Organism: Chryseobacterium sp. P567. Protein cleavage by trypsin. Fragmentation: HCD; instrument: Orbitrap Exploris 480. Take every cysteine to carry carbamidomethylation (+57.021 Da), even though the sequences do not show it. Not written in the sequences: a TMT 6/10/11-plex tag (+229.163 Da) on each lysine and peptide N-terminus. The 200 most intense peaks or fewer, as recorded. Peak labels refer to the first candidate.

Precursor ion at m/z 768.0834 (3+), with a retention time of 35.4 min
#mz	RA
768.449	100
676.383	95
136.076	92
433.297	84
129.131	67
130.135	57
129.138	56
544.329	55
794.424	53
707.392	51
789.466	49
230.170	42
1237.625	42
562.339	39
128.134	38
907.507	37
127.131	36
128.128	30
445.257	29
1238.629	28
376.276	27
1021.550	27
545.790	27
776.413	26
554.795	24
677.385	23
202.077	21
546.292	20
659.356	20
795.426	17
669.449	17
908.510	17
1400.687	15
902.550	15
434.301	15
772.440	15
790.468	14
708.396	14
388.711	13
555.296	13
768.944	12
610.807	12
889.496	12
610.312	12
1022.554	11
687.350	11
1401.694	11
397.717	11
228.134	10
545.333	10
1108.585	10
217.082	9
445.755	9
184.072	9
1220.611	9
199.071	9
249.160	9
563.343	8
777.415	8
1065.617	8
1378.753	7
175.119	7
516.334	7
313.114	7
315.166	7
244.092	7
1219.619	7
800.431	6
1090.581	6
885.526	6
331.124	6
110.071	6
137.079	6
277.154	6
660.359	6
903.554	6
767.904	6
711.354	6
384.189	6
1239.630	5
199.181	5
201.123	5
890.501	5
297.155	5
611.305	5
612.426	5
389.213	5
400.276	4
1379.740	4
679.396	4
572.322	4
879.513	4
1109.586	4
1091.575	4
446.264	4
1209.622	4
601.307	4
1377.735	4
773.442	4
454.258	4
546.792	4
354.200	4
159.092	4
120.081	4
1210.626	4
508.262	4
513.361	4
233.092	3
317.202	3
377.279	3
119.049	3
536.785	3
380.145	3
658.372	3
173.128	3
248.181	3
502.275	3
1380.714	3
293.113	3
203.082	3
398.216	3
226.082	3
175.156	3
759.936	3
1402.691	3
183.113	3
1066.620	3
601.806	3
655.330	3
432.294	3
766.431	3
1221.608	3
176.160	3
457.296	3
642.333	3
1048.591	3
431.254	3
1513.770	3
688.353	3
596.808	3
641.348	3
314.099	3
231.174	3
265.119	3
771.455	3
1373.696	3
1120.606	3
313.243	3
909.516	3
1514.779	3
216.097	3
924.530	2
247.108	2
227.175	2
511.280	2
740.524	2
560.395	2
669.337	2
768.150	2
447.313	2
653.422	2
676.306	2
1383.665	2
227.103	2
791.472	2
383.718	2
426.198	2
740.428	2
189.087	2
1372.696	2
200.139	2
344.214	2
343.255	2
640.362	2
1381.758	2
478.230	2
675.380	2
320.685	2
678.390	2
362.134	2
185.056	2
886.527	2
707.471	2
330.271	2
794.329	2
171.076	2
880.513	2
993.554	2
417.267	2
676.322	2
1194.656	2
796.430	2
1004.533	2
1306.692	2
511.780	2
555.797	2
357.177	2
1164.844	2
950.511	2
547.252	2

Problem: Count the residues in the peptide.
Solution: It contains 16 residues.

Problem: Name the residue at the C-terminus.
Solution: K (lysine).

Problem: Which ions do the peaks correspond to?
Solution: 376.276 is y1 +K, 433.297 is y2 +G, 562.339 is y3 +E, 676.383 is y4 +N, 789.466 is y5 +L, 902.550 is y6 +L, 1065.617 is y7 +Y, 1194.656 is y8 +E, 641.348 is y9 2+ +S, 317.202 is b1 +S, 445.257 is b2 +Q, 544.329 is b3 +V, 707.392 is b4 +Y, 794.424 is b5 +S, 907.507 is b6 +L, 1021.550 is b7 +N, 1108.585 is b8 +S, 1237.625 is b9 +E, 1400.687 is b10 +Y, 1513.770 is b11 +L, 658.372 is y4-H2O, 659.356 is y4-NH3, 771.455 is y5-H2O, 772.440 is y5-NH3, 885.526 is y6-NH3, 1048.591 is y7-NH3, 776.413 is b5-H2O, 889.496 is b6-H2O, 1004.533 is b7-NH3, 1090.581 is b8-H2O, 1219.619 is b9-H2O, 1383.665 is b10-NH3, 417.267 is a2, 516.334 is a3, 679.396 is a4, 766.431 is a5, 879.513 is a6, 993.554 is a7, 1209.622 is a9, 1372.696 is a10, 173.128 is int(SL-CO), 183.113 is int(SL-H2O), 189.087 is int(SE-CO), 199.071 is int(SE-H2O), 199.181 is int(LL-CO), 200.139 is int(QV-CO), 201.123 is int(SL), 216.097 is int(NE-CO), 217.082 is int(SE), 226.082 is int(NE-H2O), 227.175 is int(LL), 228.134 is int(QV), 244.092 is int(NE), 249.160 is int(YL-CO), 265.119 is int(EY-CO), 277.154 is int(YL), 293.113 is int(EY), 297.155 is int(SLN-H2O), 313.114 is int(NSE-H2O), 315.166 is int(SLN), 331.124 is int(NSE), 357.177 is int(LNE), 362.134 is int(SEY-H2O), 380.145 is int(SEY), 478.230 is int(QVYS), 136.076 is imm. Y, 230.170 is whole tag, 127.131 is tag reporter, 128.128 is tag reporter, 128.134 is tag reporter, 129.131 is tag reporter, 129.138 is tag reporter, 130.135 is tag reporter, 137.079 is imm. Y iso1, 231.174 is whole tag iso1, 377.279 is y1 iso1, 434.301 is y2 iso1, 446.264 is b2 iso1, 545.333 is b3 iso1, 563.343 is y3 iso1, 660.359 is y4-NH3 iso1, 677.385 is y4 iso1, 678.390 is y4 iso2, 708.396 is b4 iso1, 773.442 is y5-NH3 iso1, 777.415 is b5-H2O iso1, 790.468 is y5 iso1, 791.472 is y5 iso2, 795.426 is b5 iso1, 796.430 is b5 iso2, 880.513 is a6 iso1, 886.527 is y6-NH3 iso1, 890.501 is b6-H2O iso1, 903.554 is y6 iso1, 908.510 is b6 iso1, 909.516 is b6 iso2, 1022.554 is b7 iso1, 1066.620 is y7 iso1, 1091.575 is b8-H2O iso1, 1109.586 is b8 iso1, 1210.626 is a9 iso1, 1238.629 is b9 iso1, 1239.630 is b9 iso2, 1373.696 is a10 iso1, 1401.694 is b10 iso1, 1402.691 is b10 iso2, 1514.779 is b11 iso1

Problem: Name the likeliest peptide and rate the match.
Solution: SQVYSLNSEYLLNEGK
Estimated confidence: 99%

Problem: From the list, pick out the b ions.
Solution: b1, b2, b3, b4, b5, b6, b7, b8, b9, b10 and b11.

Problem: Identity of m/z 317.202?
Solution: m/z 317.202 is labelled b1, which refers to the first residue (S), charge 1+.

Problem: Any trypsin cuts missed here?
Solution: Missed cleavages: none.